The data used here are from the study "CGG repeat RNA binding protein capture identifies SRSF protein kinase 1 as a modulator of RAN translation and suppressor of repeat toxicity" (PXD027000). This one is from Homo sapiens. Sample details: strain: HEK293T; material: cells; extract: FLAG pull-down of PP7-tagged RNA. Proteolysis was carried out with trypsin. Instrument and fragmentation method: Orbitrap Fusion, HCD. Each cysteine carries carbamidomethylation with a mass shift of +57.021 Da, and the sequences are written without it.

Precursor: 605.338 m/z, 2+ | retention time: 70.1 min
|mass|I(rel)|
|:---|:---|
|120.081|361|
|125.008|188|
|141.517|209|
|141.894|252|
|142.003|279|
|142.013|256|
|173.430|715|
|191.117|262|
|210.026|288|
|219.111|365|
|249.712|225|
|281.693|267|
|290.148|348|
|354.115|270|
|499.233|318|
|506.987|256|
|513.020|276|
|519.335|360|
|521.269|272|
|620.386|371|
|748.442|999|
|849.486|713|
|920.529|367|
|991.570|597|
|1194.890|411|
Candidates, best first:
1. FAAATGATPIAGR[Label:13C(6)] (prob. 0.99)
Elemental formula: C47[13C]6H86N16O16; Calculated mass: 1208.6609 Da; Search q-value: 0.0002; Observed mass: 1208.661 Da; Order not shown by the fragments: F1-A2, G6-A7, P9-R13
Ion assignments:
120.081 F immonium
191.117 a2
219.111 b2
290.148 b3
519.335 y5
620.386 y6
748.442 y8
849.486 y9
920.529 y10
991.570 y11